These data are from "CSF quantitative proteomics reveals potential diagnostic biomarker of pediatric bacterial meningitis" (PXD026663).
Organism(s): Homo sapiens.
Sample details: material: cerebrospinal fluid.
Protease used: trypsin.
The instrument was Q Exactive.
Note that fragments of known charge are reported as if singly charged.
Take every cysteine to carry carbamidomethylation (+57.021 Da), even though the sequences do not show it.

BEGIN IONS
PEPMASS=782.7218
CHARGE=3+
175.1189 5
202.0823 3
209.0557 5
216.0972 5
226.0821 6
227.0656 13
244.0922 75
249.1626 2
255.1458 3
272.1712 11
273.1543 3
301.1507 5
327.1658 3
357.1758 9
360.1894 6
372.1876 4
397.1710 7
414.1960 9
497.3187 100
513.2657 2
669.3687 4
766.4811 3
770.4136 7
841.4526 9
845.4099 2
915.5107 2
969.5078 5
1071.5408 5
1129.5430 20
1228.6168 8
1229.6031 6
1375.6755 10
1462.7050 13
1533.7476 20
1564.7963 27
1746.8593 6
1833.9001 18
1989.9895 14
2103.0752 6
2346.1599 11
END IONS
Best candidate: DQIGVSGGVASFVCQATGDPKPR
Confidence: 0.99
Other contenders: none
Error: +0.1 ppm
Explained intensity: 86%
Organism: Homo sapiens
Residues the ladder does not order: D1-Q2, G7-V9, G18-D19, P20-K21
Marked peaks:
175.1189 y1
202.0823 int. SGG
216.0972 a2
226.0821 b2-H2O
227.0656 b2-NH3
244.0922 b2
249.1626 y4^2
255.1458 y2-NH3
272.1712 y2
301.1507 int. QAT
357.1758 b3
397.1710 b4-NH3
414.1960 b4
497.3187 y4
513.2657 b5
669.3687 y6
770.4136 y7
841.4526 y8
969.5078 y9
1129.5430 y10
1228.6168 y11
1375.6755 y12
1462.7050 y13
1533.7476 y14
1746.8593 y17
1833.9001 y18
1989.9895 y20
2103.0752 y21
2346.1599 p